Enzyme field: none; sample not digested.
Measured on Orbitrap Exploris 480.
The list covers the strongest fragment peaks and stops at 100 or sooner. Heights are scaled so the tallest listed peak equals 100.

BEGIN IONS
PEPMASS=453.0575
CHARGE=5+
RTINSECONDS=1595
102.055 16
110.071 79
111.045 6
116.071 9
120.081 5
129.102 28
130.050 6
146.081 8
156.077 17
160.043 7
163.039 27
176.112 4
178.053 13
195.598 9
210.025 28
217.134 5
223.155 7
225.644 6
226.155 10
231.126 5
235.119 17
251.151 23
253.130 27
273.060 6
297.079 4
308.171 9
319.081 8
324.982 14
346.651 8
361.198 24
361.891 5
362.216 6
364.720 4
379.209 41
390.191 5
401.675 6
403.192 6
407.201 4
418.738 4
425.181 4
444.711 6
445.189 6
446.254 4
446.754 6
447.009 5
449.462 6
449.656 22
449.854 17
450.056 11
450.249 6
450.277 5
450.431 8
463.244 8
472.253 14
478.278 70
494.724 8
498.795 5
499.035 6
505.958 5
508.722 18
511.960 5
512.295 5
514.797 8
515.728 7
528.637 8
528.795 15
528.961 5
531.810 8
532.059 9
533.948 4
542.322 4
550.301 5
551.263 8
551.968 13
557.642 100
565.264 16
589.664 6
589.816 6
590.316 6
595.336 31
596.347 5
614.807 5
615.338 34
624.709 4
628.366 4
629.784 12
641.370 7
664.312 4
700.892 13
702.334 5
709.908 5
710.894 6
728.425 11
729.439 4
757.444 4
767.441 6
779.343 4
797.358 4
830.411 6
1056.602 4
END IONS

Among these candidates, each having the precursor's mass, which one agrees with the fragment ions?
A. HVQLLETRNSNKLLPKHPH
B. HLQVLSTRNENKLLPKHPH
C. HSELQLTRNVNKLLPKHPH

B, that is, HLQVLSTRNENKLLPKHPH. Matching the b and y ions to the spectrum gives 18 for A, 22 for B and 15 for C.

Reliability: high
Ions assigned: 102.055 = E immonium | 110.071 = H immonium | 156.077 = y1 | 195.598 = y3^2 | 223.155 = a2 | 226.155 = internal-PK | 231.126 = b4-17^2 | 235.119 = y2-18 | 251.151 = b2 | 253.130 = y2 | 308.171 = y5^2 | 361.198 = b3-18 | 361.891 = y9^3 | 364.720 = y6^2 | 379.209 = b3 | 390.191 = y3 | 449.462 = precursor-18^5 | 449.656 = precursor-17^5 | 449.854 = precursor-17^5 M+1 | 450.056 = precursor-17^5 M+2 | 478.278 = b4 | 511.960 = b13^3 | 512.295 = b13^3 M+1 | 528.637 = y13^3 | 542.322 = y9^2 | 557.642 = y14^3 | 589.816 = b10^2 | 590.316 = b10^2 M+1 | 595.336 = y15^3 | 615.338 = y5 | 624.709 = b16^3 | 628.366 = y16^3 | 710.894 = b12^2 | 728.425 = y6 | 767.441 = b13^2